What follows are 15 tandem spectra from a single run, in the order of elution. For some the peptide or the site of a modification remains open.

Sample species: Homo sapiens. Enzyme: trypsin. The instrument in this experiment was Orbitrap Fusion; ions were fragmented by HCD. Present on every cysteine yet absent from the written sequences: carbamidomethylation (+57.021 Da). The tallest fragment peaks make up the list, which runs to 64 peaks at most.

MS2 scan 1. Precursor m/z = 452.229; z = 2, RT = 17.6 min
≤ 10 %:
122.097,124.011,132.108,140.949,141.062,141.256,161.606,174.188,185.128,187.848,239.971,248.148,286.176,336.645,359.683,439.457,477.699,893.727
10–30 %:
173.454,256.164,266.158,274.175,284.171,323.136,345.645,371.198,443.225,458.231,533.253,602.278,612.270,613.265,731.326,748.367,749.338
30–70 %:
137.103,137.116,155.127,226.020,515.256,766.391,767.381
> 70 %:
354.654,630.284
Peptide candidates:
1) HK[+8.0142]DGSSEK[+8.0142], probability 99%
Matched intensity: 57% | From protein: DNA topoisomerase 1 (TOP1, P11387) | Observed mass: 902.443 Da
Fragment ions: 155.127 y1 +K[+8.0142], 284.171 y2 +E, 371.198 y3 +S, 458.231 y4 +S, 515.256 y5 +G, 630.284 y6 +D, 766.391 y7 +K[+8.0142], 274.175 b2 +HK[+8.0142], 533.253 b5 +DGS, 749.338 b7 +SE, 137.116 y1-H2O, 266.158 y2-H2O, 612.270 y6-H2O, 613.265 y6-NH3, 748.367 y7-H2O, 256.164 b2-H2O, 602.278 b6-H2O, 731.326 b7-H2O, 443.225 prec-H2O(2+)

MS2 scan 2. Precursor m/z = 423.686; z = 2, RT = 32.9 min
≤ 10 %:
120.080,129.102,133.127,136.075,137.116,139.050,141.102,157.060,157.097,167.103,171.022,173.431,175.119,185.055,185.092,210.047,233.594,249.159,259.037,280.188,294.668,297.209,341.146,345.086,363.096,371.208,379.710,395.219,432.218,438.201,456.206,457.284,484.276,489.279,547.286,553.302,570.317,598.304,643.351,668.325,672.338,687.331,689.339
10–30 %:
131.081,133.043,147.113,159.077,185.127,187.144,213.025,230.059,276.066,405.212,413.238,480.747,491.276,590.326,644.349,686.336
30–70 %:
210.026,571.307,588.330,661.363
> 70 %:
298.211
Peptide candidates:
1) CDSADLR[+10.0083], probability 99%
Matched intensity: 34% | From protein: Bcl-2-associated transcription factor 1 (BCLAF1, Q9NYF8) | Observed mass: 845.357 Da
Fragment ions: 185.127 y1 +R[+10.0083], 298.211 y2 +L, 413.238 y3 +D, 484.276 y4 +A, 571.307 y5 +S, 686.336 y6 +D, 276.066 b2 +CD, 363.096 b3 +S, 553.302 y5-H2O, 668.325 y6-H2O, 345.086 b3-H2O, 133.043 a1

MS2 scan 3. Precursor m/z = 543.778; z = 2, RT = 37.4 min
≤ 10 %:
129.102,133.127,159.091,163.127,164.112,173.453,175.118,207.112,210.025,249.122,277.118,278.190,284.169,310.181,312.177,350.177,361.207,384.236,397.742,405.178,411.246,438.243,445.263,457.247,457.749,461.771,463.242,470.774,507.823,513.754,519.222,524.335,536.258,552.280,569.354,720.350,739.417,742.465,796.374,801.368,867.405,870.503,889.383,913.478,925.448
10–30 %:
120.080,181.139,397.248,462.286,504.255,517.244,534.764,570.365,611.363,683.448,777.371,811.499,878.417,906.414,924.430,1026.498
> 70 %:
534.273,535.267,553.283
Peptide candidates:
1) R[+6.0201]GAAGDWGER[+6.0201], probability 99%
Matched intensity: 58% | From protein: Nucleolar and coiled-body phosphoprotein 1 (NOLC1, Q14978) | Observed mass: 1085.541 Da
Fragment ions: 181.139 y1 +R[+6.0201], 310.181 y2 +E, 553.283 y4 +WG, 796.374 y7 +AGD, 867.405 y8 +A, 924.430 y9 +G, 534.273 b6, 720.350 b7 +W, 777.371 b8 +G, 906.414 b9 +E, 163.127 y1-H2O, 164.112 y1-NH3, 350.177 y3-NH3, 536.258 y4-NH3, 517.244 b6-NH3, 889.383 b9-NH3, 878.417 a9, 535.267 prec-NH3(2+), 159.091 immonium W

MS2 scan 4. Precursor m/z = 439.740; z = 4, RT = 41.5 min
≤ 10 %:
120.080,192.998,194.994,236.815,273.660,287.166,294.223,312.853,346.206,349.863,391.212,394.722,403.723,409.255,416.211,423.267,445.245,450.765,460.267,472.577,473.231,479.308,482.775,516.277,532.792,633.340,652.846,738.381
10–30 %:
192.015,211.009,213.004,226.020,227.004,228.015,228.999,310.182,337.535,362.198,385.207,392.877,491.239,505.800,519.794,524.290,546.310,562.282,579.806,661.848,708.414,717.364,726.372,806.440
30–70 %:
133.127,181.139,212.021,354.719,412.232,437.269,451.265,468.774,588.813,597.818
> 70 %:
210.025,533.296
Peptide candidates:
1) R[+6.0201]GER[+6.0201]PDYK[+4.0251]GEEELR[+6.0201], probability 30%
Observed mass: 1754.931 Da
Fragment ions: 181.139 y1 +R[+6.0201], 294.223 y2 +L, 423.267 y3 +E, 738.381 y6 +GEE, 362.198 b6(2+)

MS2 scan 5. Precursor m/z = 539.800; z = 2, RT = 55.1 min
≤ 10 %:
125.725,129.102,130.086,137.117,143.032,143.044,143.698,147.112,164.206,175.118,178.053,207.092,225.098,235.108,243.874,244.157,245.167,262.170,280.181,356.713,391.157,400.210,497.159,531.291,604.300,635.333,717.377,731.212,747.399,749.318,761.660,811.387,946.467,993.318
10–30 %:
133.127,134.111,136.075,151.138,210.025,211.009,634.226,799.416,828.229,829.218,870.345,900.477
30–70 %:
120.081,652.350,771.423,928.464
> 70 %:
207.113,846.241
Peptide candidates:
1) VR[+6.0201]EFNFEK[+4.0251], probability 45%
Observed mass: 1077.585 Da
Fragment ions: 151.138 y1 +K[+4.0251], 280.181 y2 +E, 652.350 b5, 799.416 b6 +F, 400.210 b6(2+), 928.464 b7 +E, 133.127 y1-H2O, 134.111 y1-NH3, 262.170 y2-H2O, 245.167 b2-NH3, 635.333 b5-NH3, 771.423 a6, 531.291 prec-NH3(2+), 120.081 immonium F

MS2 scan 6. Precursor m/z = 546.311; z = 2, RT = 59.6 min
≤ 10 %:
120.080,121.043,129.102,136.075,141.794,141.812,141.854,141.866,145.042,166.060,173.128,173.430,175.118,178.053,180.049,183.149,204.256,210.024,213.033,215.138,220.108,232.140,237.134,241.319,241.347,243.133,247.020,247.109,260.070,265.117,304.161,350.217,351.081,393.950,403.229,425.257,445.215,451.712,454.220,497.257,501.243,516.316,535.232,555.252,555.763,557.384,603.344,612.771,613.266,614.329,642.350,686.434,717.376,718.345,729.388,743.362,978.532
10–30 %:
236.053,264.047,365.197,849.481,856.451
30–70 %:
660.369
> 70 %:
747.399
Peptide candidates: not identified
Observed mass: 1090.607 Da

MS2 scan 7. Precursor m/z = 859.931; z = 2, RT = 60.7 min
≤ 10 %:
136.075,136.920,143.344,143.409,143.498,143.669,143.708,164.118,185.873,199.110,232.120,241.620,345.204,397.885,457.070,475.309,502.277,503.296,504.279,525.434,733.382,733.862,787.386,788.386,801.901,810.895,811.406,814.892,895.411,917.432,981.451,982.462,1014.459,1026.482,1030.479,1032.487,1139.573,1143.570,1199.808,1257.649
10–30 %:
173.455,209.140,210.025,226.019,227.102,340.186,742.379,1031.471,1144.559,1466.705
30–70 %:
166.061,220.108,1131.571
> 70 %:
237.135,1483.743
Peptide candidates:
1) VHPEIINENGNPSYK[+8.0142], probability 60%
Observed mass: 1717.847 Da
Fragment ions: 502.277 y4, 787.386 y7 +NGN, 1030.479 y9 +NE, 1143.570 y10 +I, 237.135 b2 +VH, 801.901 y14-NH3(2+), 209.140 a2, 340.186 int(PEI), 136.075 immonium Y

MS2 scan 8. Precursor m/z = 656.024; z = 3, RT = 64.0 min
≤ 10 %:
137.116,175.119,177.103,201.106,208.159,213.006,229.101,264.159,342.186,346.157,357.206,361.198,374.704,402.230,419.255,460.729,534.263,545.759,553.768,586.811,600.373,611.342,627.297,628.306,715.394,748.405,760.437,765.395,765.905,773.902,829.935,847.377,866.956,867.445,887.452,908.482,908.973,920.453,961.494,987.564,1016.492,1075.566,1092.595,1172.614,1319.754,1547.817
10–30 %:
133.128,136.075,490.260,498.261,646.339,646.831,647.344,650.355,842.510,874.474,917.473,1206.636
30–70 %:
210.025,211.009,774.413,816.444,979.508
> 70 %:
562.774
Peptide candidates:
1) K[+4.0251]TGQPMINLYTDR[+6.0201]ETGK[+4.0251], probability 99%
Matched intensity: 47% | From protein: RNA-binding protein FUS (FUS, P35637) | Observed mass: 1965.050 Da
Fragment ions: 208.159 y2 +GK[+4.0251], 600.373 y5 +R[+6.0201]ET, 715.394 y6 +D, 816.444 y7 +T, 979.508 y8 +Y, 490.260 y8(2+), 1092.595 y9 +L, 1206.636 y10 +N, 1547.817 y13 +PMI, 774.413 y13(2+), 866.956 y15(2+) +GQ, 917.473 y16(2+) +T, 419.255 b4, 647.344 b6 +PM, 760.437 b7 +I, 874.474 b8 +N, 987.564 b9 +L, 908.482 b16(2+), 133.128 y1-H2O, 961.494 y8-H2O, 1075.566 y9-NH3, 765.395 y13-H2O(2+), 765.905 y13-NH3(2+), 829.935 y14-NH3(2+), 908.973 y16-NH3(2+), 402.230 b4-NH3, 650.355 prec-NH3(3+), 201.106 int(PM-CO), 229.101 int(PM), 342.186 int(PMI), 136.075 immonium Y

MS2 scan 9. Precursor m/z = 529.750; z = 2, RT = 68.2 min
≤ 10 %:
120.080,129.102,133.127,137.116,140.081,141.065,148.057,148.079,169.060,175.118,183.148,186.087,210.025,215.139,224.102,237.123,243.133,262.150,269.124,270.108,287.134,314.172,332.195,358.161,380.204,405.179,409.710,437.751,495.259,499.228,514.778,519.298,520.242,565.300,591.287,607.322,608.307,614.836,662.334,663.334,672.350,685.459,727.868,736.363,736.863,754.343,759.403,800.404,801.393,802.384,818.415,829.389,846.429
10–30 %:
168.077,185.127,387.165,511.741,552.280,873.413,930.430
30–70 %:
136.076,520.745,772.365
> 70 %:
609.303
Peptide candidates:
1) QGTYGGYFR[+10.0083], probability 99%
Matched intensity: 58% | Observed mass: 1057.485 Da
Fragment ions: 185.127 y1 +R[+10.0083], 332.195 y2 +F, 495.259 y3 +Y, 552.280 y4 +G, 609.303 y5 +G, 772.365 y6 +Y, 873.413 y7 +T, 930.430 y8 +G, 186.087 b2 +QG, 287.134 b3 +T, 168.077 b2-H2O, 169.060 b2-NH3, 269.124 b3-H2O, 270.108 b3-NH3, 520.745 prec-H2O(2+), 120.080 immonium F, 136.076 immonium Y

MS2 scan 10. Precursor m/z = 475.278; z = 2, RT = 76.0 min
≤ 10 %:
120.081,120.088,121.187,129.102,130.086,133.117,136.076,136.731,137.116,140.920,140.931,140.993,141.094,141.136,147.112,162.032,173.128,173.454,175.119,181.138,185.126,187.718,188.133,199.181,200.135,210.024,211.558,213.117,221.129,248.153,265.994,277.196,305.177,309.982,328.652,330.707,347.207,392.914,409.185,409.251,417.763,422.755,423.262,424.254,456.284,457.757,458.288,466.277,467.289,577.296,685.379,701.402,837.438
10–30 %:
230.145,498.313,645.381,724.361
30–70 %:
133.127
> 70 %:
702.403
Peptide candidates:
1) DK[+4.0251]GFGFIR[+6.0201], probability 99%
Matched intensity: 52% | From protein: Non-POU domain-containing octamer-binding protein (NONO, Q15233) | Observed mass: 948.541 Da
Fragment ions: 181.138 y1 +R[+6.0201], 498.313 y4 +GFI, 645.381 y5 +F, 702.403 y6 +G, 417.763 y7(2+) +K[+4.0251], 248.153 b2 +DK[+4.0251], 305.177 b3 +G, 277.196 y2-NH3, 685.379 y6-NH3, 409.251 y7-NH3(2+), 230.145 b2-H2O, 466.277 prec-H2O(2+), 409.185 int(GFGF), 120.081 immonium F

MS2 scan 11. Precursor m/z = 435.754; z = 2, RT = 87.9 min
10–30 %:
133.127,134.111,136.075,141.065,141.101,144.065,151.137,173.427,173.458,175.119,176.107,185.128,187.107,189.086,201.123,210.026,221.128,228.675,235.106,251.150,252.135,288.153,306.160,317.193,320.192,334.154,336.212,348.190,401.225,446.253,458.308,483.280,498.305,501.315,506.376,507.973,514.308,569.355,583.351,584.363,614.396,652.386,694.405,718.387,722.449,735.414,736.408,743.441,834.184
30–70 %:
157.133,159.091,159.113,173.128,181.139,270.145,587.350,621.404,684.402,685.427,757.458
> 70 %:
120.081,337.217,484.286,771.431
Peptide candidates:
1) VSTVFWK[+4.0251], probability 99%
Matched intensity: 50% | From protein: Eukaryotic translation initiation factor 3 subunit A (EIF3A, Q14152) | Observed mass: 869.493 Da
Fragment ions: 151.137 y1 +K[+4.0251], 337.217 y2 +W, 484.286 y3 +F, 583.351 y4 +V, 684.402 y5 +T, 771.431 y6 +S, 187.107 b2 +VS, 288.153 b3 +T, 133.127 y1-H2O, 134.111 y1-NH3, 320.192 y2-NH3, 270.145 b3-H2O, 159.113 a2, 173.128 int(TV-CO), 189.086 int(ST), 201.123 int(TV), 306.160 int(FW-CO), 334.154 int(FW), 348.190 int(TVF), 120.081 immonium F, 159.091 immonium W

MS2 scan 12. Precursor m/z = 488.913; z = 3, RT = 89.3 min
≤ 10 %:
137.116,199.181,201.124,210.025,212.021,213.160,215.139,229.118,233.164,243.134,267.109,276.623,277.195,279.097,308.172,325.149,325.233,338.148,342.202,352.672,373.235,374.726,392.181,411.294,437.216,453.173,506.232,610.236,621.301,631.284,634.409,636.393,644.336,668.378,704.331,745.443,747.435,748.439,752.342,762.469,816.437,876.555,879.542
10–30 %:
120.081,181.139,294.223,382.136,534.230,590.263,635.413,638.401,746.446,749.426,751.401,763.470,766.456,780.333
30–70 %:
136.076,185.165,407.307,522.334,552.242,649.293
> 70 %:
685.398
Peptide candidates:
1) VAHEDPMYDIIR[+6.0201], probability 99%
Matched intensity: 64% | From protein: Retinitis pigmentosa 9 protein (RP9, Q8TA86) | Observed mass: 1463.717 Da
Fragment ions: 181.139 y1 +R[+6.0201], 294.223 y2 +I, 407.307 y3 +I, 522.334 y4 +D, 685.398 y5 +Y, 816.437 y6 +M, 308.172 b3 +VAH, 437.216 b4 +E, 552.242 b5 +D, 276.623 b5(2+), 649.293 b6 +P, 325.149 b6(2+), 780.333 b7 +M, 277.195 y2-NH3, 668.378 y5-NH3, 534.230 b5-H2O, 631.284 b6-H2O, 621.301 a6, 752.342 a7, 201.124 int(DI-CO), 229.118 int(DI), 267.109 int(HE), 279.097 int(YD), 338.148 int(AHE), 342.202 int(DII), 382.136 int(HED), 392.181 int(YDI), 453.173 int(AHED), 136.076 immonium Y

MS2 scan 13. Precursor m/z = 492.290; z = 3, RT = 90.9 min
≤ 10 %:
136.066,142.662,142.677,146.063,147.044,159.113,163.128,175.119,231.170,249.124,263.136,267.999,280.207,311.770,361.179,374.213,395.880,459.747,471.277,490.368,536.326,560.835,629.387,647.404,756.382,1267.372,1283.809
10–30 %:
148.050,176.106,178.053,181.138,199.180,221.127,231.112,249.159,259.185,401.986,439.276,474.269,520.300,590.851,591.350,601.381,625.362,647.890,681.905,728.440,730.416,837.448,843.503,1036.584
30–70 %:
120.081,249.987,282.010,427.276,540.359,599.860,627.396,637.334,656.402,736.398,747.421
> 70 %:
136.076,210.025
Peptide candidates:
1) YLR[+6.0201]PPNTSLFVR[+6.0201], probability 99%
Matched intensity: 46% | From protein: Serine/arginine-rich splicing factor 10 (SRSF10, O75494) | Observed mass: 1473.848 Da
Fragment ions: 181.138 y1 +R[+6.0201], 280.207 y2 +V, 427.276 y3 +F, 540.359 y4 +L, 627.396 y5 +S, 728.440 y6 +T, 1036.584 y9 +PPN, 599.860 y10(2+) +R[+6.0201], 656.402 y11(2+) +L, 439.276 b3 +YLR[+6.0201], 536.326 b4 +P, 747.421 b6 +PN, 374.213 b6(2+), 163.128 y1-H2O, 590.851 y10-H2O(2+), 591.350 y10-NH3(2+), 647.404 y11-H2O(2+), 647.890 y11-NH3(2+), 459.747 b8-NH3(2+), 249.159 a2, 471.277 int(R[+6.0201]PPN), 120.081 immonium F, 136.076 immonium Y

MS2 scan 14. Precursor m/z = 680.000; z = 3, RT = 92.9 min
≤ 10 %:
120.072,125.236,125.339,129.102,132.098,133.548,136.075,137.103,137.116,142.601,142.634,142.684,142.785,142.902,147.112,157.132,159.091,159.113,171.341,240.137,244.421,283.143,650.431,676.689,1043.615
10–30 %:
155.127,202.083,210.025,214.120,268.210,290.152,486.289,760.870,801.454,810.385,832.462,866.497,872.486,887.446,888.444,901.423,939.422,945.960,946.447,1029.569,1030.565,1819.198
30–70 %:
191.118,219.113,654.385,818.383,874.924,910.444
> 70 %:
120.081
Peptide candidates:
1) FAALDNEEEDK[+8.0142]EEEIIK[+8.0142], probability 90%
Matched intensity: 47% | From protein: ATP-binding cassette sub-family F member 1 (ABCF1, Q8NE71) | Observed mass: 2036.978 Da
Fragment ions: 155.127 y1 +K[+8.0142], 268.210 y2 +I, 760.870 y12(2+), 818.383 y13(2+) +D, 874.924 y14(2+) +L, 910.444 y15(2+) +A, 945.960 y16(2+) +A, 219.113 b2 +FA, 290.152 b3 +A, 137.116 y1-H2O, 191.118 a2, 120.081 immonium F

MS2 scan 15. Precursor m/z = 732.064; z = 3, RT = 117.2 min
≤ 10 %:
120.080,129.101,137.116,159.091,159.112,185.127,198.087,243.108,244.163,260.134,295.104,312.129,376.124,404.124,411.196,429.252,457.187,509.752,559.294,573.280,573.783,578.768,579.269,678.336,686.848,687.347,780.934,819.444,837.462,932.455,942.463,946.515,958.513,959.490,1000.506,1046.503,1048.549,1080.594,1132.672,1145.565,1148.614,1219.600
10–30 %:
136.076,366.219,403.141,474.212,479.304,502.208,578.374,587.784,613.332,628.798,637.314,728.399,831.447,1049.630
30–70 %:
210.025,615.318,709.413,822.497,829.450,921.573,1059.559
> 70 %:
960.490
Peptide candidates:
1) VPEEEK[+4.0251]DTNVQVLMVLGAGR[+6.0201], probability 90%
Matched intensity: 32% | From protein: Protein arginine N-methyltransferase 5 (PRMT5, O14744) | Observed mass: 2193.170 Da
Fragment ions: 366.219 y4, 479.304 y5 +L, 578.374 y6 +V, 709.413 y7 +M, 822.497 y8 +L, 921.573 y9 +V, 1049.630 y10 +Q, 932.455 b8, 1046.503 b9 +N, 1145.565 b10 +V, 573.280 b10(2+), 637.314 b11(2+) +Q, 686.848 b12(2+) +V, 628.798 b11-NH3(2+), 678.336 b12-NH3(2+), 573.783 b10(2+) iso1, 687.347 b12(2+) iso1